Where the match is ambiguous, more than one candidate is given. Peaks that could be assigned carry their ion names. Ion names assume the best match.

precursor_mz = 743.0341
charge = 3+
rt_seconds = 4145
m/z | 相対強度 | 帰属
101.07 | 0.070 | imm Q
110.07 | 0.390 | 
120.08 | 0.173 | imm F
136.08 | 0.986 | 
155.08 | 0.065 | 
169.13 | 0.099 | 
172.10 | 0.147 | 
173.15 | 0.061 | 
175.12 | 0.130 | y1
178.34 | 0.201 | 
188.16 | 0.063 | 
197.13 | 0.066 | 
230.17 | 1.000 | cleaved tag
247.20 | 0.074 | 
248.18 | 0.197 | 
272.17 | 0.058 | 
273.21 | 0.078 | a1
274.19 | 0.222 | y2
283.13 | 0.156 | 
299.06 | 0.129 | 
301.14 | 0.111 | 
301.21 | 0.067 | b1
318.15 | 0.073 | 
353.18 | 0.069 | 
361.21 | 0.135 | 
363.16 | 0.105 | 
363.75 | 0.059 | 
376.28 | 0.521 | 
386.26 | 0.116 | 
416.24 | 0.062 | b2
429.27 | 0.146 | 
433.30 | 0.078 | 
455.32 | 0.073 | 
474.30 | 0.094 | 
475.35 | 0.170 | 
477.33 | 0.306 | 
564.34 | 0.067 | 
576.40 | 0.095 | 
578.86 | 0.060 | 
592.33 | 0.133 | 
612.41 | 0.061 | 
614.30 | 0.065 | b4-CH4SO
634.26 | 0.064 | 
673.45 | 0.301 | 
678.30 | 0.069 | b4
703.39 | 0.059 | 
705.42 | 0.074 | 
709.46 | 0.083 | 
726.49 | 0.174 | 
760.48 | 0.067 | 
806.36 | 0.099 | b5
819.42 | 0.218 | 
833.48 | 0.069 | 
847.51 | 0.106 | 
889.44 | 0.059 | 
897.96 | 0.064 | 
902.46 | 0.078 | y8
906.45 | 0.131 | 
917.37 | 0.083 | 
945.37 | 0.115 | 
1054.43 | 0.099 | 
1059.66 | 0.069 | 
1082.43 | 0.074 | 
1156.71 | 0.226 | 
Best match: (tmt)-ADM(ox)DQFTASISETPVDVR
Probability: 90%
Alternatives: n/a
Modified residues: a TMT 6/10/11-plex tag on the N-terminus and oxidation on M3
Error: +5.7 ppm
Matched intensity: 22%
From protein: Amyloid beta precursor like protein 2 (APLP2, Q06481)
Species: Homo sapiens
Measured neutral mass: 2226.080 Da

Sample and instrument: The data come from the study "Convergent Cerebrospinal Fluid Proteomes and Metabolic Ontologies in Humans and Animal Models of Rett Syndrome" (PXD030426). The study's record names Homo sapiens and Rattus norvegicus. Peptides were generated by digestion with trypsin. MS instrument: Orbitrap Fusion Lumos | fragmentation: HCD.